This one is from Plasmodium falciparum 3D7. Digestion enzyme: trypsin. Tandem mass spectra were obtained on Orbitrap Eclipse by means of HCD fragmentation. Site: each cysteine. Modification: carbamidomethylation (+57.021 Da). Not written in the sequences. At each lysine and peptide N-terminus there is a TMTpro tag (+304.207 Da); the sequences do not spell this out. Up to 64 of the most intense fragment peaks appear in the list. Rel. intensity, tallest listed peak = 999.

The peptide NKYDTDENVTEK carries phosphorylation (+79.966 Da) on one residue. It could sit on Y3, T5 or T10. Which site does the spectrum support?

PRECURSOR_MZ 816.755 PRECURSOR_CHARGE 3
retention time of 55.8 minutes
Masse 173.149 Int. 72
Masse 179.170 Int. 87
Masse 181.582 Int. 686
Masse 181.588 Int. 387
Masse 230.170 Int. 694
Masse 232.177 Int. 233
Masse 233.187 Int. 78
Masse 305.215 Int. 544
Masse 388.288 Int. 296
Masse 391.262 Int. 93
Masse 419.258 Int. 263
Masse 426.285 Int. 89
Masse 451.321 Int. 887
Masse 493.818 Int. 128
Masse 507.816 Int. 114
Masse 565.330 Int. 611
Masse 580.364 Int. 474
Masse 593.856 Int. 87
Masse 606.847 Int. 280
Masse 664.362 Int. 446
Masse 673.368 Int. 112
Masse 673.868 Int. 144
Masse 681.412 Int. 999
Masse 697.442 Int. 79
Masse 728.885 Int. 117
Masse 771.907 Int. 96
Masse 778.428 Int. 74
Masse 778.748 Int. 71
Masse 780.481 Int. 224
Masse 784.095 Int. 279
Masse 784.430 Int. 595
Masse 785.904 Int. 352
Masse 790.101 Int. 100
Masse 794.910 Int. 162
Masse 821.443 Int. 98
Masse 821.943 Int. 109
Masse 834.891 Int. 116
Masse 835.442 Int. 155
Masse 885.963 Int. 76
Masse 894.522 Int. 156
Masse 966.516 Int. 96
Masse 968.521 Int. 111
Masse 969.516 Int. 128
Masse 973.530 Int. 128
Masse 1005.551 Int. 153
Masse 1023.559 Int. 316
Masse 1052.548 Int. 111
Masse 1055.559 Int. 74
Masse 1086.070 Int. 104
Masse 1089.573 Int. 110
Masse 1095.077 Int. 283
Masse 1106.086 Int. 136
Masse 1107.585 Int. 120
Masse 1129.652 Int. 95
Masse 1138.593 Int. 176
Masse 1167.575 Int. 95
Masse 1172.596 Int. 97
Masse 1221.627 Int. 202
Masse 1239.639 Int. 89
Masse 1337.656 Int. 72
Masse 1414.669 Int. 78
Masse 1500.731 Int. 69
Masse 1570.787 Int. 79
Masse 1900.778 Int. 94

Checked against b3^2+ at 507.816, b4^2+ at 565.330 and b4 at 1129.652: T5 fits, no fit for Y3. Placement on T5 fits y3 at 681.412, y4 at 780.481 and y6 at 1023.559; placement on T10 does not. The answer is T5, corresponding to NKYDT[Phospho]DENVTEK.

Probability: 99%
Assignments: intact tag 305.215, a1 391.262, b1 419.258, b2^2+ 426.285, y1 451.321, b3^2+ 507.816, b4^2+ 565.330, y2 580.364, b5-98^2+ 606.847, b6-98^2+ 664.362, y3 681.412, b7-98^2+ 728.885, y4 780.481, p-98^3+ 784.095, p-98^3+ iso1 784.430, b8-98^2+ 785.904, b8^2+ 834.891, b9-98^2+ 835.442, b10-98^2+ 885.963, y5 894.522, y11-98^2+ 966.516, y6-18 1005.551, y6 1023.559, b4 1129.652, y7 1138.593, y8-98 1221.627